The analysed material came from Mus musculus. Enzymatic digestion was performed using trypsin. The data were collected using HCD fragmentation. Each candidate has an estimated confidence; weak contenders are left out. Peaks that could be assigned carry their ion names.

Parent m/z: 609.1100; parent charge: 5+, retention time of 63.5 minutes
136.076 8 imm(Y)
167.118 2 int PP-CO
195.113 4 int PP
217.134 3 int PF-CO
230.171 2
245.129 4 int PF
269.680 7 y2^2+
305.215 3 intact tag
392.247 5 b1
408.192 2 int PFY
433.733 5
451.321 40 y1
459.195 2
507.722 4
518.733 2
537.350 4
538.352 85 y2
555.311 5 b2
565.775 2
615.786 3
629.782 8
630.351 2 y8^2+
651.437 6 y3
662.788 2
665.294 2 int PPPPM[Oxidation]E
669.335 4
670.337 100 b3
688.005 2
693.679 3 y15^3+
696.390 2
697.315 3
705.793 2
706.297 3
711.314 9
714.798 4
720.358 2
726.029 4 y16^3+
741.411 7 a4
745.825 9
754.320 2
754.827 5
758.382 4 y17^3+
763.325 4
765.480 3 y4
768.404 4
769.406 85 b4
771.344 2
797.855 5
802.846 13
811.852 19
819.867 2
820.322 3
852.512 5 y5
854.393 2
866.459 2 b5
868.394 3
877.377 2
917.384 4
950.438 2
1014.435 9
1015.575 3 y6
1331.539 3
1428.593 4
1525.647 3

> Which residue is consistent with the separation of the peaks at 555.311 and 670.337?
Gap 115.026: aspartate (D), residue mass 115.027.

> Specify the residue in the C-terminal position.
K, lysine.

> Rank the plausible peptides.
[TMTpro]-SYDVPPPPM[Oxidation]EPDHPFYSNISK[TMTpro]
P(correct): 99%

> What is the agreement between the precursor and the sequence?
Calculated m/z: 609.1100; error: 0.0 ppm.

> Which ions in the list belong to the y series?
y1, y2, y3, y4, y5, y6, y8, y15, y16 and y17.

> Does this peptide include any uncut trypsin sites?
Count: 0.

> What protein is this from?
Phosphoglycerate mutase 1 (Pgam1, Q9DBJ1), residues 118 to 138.